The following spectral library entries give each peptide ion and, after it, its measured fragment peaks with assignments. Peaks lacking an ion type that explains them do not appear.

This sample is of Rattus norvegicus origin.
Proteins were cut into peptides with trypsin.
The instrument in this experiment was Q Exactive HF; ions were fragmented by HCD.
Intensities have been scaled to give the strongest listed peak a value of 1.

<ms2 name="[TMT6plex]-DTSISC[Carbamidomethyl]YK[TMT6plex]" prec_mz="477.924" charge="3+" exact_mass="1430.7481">
<masses>133.043 136.076 230.171 376.276 515.267 533.277 539.340 618.364 628.351 646.363 699.370 715.381 733.394 786.402</masses>
<heights>0.107 0.275 0.355 0.920 0.091 0.315 1.000 0.040 0.038 0.130 0.091 0.073 0.059 0.062</heights>
<label>"C(cam) immonium" "Y immonium" "whole tag" "y1" "b3-H2O" "b3" "y2" "a4" "b4-H2O" "b4" "y3" "b5-H2O" "b5" "y4"</label>
</ms2>
Reliability: 99%

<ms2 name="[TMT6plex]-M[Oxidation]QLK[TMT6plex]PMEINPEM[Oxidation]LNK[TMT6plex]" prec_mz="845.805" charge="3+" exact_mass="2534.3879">
<masses>230.171 376.275 456.773 473.291 488.309 488.764 490.322 603.405 666.876 686.445 723.420 750.440 780.441 824.473 840.127 893.479 912.536 976.532 1026.577 1090.579</masses>
<heights>0.219 0.127 0.035 0.158 0.100 0.098 0.112 0.087 0.121 0.055 0.084 0.051 0.223 1.000 0.055 0.031 0.159 0.116 0.062 0.041</heights>
<label>"whole tag" "y1" "y6-CH4SO(2+)" "y2-NH3" "b4(2+)" "y6(2+)" "y2" "y3" "b7(2+)" "y4-CH4SO" "b8(2+)" "y4" "b9(2+)" "prec-CH4SO(3+)" "prec-NH3(3+)" "b11(2+)" "y6-CH4SO" "y6" "y7-CH4SO" "y7"</label>
</ms2>
Reliability: 98%

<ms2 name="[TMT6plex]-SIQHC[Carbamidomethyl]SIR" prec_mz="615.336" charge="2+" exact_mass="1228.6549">
<masses>110.072 112.087 158.093 175.119 230.170 317.204 375.237 428.225 471.739 558.347 606.331 672.323 695.406 800.382 913.475 942.458</masses>
<heights>0.184 0.086 0.166 1.000 0.456 0.285 0.095 0.191 0.117 0.191 0.327 0.123 0.114 0.155 0.169 0.113</heights>
<label>"H immonium" "R-NH3 immonium" "y1-NH3" "y1" "whole tag" "b1" "y3" "b5(2+)" "b6(2+)" "b3" "prec-H2O(2+)" "y5" "b4" "y6" "y7" "b6"</label>
</ms2>
Reliability: 99%

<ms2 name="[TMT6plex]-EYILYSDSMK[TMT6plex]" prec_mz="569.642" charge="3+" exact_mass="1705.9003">
<masses>102.055 104.053 136.076 230.171 359.211 376.276 507.319 522.277 594.349 607.370 635.362 709.374 748.447 778.402 796.409</masses>
<heights>0.071 0.102 1.000 0.460 0.091 0.959 0.199 0.270 0.243 0.088 0.551 0.160 0.532 0.069 0.174</heights>
<label>"E immonium" "M immonium" "Y immonium" "whole tag" "b1" "y1" "y2" "b2" "y3" "a3" "b3" "y4" "b4" "y5-H2O" "y5"</label>
</ms2>
Reliability: 99%